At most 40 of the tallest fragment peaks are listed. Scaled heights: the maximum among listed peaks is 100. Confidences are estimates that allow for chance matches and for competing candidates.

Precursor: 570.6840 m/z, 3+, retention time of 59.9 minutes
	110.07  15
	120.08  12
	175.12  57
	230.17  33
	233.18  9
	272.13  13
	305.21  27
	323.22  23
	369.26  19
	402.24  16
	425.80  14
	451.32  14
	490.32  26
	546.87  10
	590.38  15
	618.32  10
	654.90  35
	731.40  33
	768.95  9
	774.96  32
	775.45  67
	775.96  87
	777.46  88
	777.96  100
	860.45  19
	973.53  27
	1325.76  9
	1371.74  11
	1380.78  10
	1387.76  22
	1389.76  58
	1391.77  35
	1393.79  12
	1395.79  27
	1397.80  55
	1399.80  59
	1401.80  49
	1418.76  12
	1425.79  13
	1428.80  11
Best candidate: (+304.21)-K(+304.21)IEISELNR
Certainty: almost certain, 99%
Modifications: a TMTpro tag on the N-terminus and a TMTpro tag on K1
Molecular formula: C63[13C]14H134N16[15N]4O22
Calculated mass: 1709.0333 Da
Error: -1.8 ppm
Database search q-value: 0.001
Peak assignments:
175.12 y1
272.13 y2-NH3
305.21 whole tag
369.26 b1++
402.24 y3
425.80 b2++
490.32 b3++
546.87 b4++
590.38 b5++
618.32 y5
654.90 b6++
731.40 y6
860.45 y7
973.53 y8

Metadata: This one is from Homo sapiens. The sample was digested using trypsin. Setup: Orbitrap Exploris 480, HCD.